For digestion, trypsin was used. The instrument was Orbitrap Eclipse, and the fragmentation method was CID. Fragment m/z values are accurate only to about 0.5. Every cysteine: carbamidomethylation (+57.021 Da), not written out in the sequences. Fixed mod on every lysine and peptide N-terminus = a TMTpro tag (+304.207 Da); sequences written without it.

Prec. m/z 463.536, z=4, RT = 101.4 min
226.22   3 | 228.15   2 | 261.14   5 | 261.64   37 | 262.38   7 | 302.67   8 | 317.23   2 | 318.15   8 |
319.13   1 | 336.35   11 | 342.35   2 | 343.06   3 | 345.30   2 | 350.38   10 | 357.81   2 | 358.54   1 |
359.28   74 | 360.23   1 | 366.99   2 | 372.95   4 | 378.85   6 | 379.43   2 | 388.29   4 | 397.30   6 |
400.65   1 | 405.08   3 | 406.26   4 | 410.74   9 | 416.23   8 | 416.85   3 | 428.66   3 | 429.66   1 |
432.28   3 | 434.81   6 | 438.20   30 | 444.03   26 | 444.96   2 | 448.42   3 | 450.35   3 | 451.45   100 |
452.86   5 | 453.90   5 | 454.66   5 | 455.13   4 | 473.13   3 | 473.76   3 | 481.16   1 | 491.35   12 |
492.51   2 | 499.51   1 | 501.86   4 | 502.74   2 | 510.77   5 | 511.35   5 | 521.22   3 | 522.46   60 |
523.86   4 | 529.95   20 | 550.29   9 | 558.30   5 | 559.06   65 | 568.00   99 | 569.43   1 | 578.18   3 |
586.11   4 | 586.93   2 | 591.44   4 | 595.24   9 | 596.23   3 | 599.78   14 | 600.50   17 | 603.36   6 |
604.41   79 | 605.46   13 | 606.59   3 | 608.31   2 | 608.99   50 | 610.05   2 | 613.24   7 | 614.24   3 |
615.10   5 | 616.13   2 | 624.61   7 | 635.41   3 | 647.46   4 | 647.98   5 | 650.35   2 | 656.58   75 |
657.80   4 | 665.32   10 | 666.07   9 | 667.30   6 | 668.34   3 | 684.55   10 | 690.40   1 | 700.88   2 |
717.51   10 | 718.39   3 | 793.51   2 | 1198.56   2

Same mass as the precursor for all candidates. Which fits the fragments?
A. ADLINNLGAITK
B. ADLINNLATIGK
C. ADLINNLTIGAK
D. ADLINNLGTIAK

Candidate D. Matched b and y ions by option: 12 for A, 11 for B, 13 for C and 15 for D.

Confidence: 0.99
Matched peaks:
451.45: y1
568.00: y8 2+
604.41: b3
656.58: b10-H2O 2+
359.28: b4 2+
522.46: y2
608.99: b9 2+
261.64: y2 2+
529.95: b7 2+
599.78: b9-H2O 2+
605.46: b3 isotope
491.35: b2
717.51: b4
665.32: b10 2+
318.15: y3 2+
624.61: y9 2+
397.30: y5 2+
453.90: y6 2+
718.39: b4 isotope
635.41: y3
226.22: y1 2+
492.51: b2 isotope